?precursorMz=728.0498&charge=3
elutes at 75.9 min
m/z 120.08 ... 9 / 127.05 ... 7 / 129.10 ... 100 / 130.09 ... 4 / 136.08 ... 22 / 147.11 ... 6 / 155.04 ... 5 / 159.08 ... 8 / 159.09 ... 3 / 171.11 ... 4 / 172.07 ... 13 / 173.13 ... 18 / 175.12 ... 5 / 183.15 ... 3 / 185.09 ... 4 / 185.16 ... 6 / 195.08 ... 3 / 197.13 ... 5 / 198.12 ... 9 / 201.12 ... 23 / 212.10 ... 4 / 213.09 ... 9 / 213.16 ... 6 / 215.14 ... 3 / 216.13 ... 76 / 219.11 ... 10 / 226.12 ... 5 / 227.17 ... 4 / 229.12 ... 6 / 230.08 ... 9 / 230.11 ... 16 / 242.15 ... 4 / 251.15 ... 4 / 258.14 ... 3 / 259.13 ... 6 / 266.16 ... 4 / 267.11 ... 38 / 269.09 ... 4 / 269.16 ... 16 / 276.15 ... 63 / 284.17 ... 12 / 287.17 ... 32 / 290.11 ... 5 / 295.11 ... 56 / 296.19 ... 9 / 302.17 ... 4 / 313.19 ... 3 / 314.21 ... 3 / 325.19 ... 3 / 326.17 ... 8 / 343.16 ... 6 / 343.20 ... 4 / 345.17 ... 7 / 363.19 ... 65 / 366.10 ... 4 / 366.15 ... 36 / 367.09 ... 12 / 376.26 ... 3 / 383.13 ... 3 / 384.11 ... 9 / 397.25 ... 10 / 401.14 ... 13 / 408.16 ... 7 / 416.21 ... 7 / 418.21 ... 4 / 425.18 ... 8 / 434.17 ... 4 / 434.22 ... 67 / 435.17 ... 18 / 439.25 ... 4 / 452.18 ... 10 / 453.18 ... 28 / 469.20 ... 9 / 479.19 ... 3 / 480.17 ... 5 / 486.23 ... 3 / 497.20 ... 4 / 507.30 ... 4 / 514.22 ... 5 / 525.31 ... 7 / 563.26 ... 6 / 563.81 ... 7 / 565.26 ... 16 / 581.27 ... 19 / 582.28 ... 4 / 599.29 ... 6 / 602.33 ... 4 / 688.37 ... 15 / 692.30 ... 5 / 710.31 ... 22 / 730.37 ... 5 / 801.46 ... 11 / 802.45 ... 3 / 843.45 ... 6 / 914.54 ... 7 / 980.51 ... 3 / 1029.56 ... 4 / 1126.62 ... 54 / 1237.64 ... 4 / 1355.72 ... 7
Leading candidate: GNNDILSITQPDIIYQIHK (near certain)
Modified residues: none | Calculated mass: 2181.1430 Da | Error: -7.1 ppm | Explained intensity: 26% | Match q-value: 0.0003 | Protein's organism: Mus musculus | Neutral mass: 2181.128 Da | Order not shown by the fragments: G1-N2, N3-D4, L6-I8, T9-Q10
Annotation:
147.11,y1 +K
284.17,y2 +H
397.25,y3 +I
525.31,y4 +Q
688.37,y5 +Y
801.46,y6 +I
914.54,y7 +I
1029.56,y8 +D
1126.62,y9 +P
563.81,y9^2+
1355.72,y11 +TQ
172.07,b2 +GN
401.14,b4 +ND
514.22,b5 +I
129.10,y1-18
130.09,y1-17
266.16,y2-18
1237.64,y10-17
155.04,b2-17
269.09,b3-17
383.13,b4-18
384.11,b4-17
497.20,b5-17
486.23,a5
136.08,imm. Y

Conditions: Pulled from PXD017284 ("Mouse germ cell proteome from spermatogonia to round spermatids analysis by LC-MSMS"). Material from Mus musculus was analysed. Sample details: material: male germ cells; fraction: fraction 3. Proteolysis: trypsin. Setup: Q Exactive HF, HCD.